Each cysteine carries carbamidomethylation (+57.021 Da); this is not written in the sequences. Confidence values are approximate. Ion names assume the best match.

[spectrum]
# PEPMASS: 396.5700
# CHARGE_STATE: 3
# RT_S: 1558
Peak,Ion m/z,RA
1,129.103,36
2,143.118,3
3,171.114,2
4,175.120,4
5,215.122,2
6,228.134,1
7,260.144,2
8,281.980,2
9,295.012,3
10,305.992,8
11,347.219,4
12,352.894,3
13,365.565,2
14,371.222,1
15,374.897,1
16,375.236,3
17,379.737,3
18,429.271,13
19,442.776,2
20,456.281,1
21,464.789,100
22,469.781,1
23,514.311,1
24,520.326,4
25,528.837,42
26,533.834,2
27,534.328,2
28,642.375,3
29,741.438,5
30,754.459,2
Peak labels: y8(2+) 464.789; y9(2+) 528.837; y7(2+) 429.271; y6-NH3 741.438; y1 175.120; y9-NH3(2+) 520.326; y9(3+) 352.894; int. AV-CO 143.118; y6(2+) 379.737; y5-NH3 642.375; y3 375.236; b2 260.144; int. AV 171.114; int. VQ 228.134; y8-NH3(2+) 456.281; y6-NH3(2+) 371.222; y4-NH3 514.311
Top hit: MKAVVQRVTR (0.90)
Mods: none; Formula: C50H94N18O13S; Precursor mass error: -7.3 ppm; Intensity explained: 74%; Cleavages seen: 6 of 9; From protein: D-aminoacyl-tRNA deacylase 1 (DTD1, Q8TEA8); Protein positions: 1-10; Precursor neutral mass: 1186.688 Da

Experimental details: Species: Homo sapiens. Enzyme used for proteolysis: trypsin. Fragment ions were generated by HCD.